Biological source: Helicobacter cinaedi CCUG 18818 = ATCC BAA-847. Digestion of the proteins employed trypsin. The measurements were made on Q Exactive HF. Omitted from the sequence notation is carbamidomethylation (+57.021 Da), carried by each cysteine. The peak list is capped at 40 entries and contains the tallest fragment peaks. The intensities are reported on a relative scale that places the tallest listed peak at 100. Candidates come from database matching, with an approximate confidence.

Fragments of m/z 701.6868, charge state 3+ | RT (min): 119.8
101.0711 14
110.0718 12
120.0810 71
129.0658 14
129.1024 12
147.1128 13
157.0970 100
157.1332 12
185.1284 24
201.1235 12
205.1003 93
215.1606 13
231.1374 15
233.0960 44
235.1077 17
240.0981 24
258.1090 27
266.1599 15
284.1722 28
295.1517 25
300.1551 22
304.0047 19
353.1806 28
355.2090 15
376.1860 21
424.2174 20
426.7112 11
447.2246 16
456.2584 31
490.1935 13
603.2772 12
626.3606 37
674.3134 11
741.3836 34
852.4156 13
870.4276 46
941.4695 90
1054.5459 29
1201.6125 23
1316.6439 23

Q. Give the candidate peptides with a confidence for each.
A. TMEQLALDFLAEN[+0.9840]GITAHK [high, 99%]

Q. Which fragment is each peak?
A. 101.0711 [immonium Q], 110.0718 [immonium H], 120.0810 [immonium F], 129.1024 [y(1)-18], 147.1128 [y(1)], 157.1332 [internal-LA-28], 185.1284 [internal-LA], 205.1003 [a(2)], 233.0960 [b(2)], 240.0981 [internal-EQ-18], 258.1090 [internal-EQ], 266.1599 [y(2)-18], 284.1722 [y(2)], 300.1551 [internal-ALD], 355.2090 [y(3)], 376.1860 [internal-LDF], 426.7112 [y(8)-18^2], 447.2246 [internal-ALDF], 456.2584 [y(4)], 490.1935 [b(4)], 603.2772 [b(5)], 626.3606 [y(6)], 674.3134 [b(6)], 741.3836 [y(7)], 852.4156 [y(8)-18], 870.4276 [y(8)], 941.4695 [y(9)], 1054.5459 [y(10)], 1201.6125 [y(11)], 1316.6439 [y(12)]

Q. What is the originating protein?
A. Hydrogenase expression/formation protein (hyaD/hupD, A0AAI8QFW6), residues 143 to 161.

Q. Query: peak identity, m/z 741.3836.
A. That peak, m/z 741.3836, is y(7): the last 7 residues (NGITAHK), charge 1+.

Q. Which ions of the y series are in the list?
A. y1, y2, y3, y4, y6, y7, y8, y9, y10, y11 and y12.

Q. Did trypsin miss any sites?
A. It has none.